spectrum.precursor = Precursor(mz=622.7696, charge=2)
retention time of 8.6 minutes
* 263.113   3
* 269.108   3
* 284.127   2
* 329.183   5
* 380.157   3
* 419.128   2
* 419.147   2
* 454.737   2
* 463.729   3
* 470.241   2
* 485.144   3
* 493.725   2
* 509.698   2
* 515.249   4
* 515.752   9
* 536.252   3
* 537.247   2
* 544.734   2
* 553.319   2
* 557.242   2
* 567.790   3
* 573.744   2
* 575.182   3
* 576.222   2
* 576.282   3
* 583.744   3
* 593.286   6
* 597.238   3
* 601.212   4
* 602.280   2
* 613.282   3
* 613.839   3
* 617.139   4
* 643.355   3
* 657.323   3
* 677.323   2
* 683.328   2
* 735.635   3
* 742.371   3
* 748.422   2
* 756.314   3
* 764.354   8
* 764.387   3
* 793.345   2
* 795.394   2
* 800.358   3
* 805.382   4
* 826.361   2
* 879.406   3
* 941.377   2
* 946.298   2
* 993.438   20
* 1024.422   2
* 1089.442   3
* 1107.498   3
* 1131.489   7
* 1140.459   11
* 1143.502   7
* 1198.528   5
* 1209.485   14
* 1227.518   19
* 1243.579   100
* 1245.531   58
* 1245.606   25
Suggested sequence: NHDNEVTEMR [0.90]
Precursor mass error: -0.4 ppm
Matched intensity: 8%
Cleavages seen: 3 of 9
Observed mass: 1243.525 Da
Order not shown by the fragments: N1-H2, D3-N4, E5-V6, T7-R10
Fragment ions: 536.252: y4, 557.242: y9-NH3^2, 764.354: y6, 993.438: y8

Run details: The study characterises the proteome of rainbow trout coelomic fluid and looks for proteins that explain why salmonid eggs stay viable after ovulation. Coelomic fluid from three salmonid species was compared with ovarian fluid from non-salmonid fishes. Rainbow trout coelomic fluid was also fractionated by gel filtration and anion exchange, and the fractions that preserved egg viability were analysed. The sample: organism: Oncorhynchus mykiss. Protein cleavage by trypsin. The spectra were recorded on timsTOF Pro.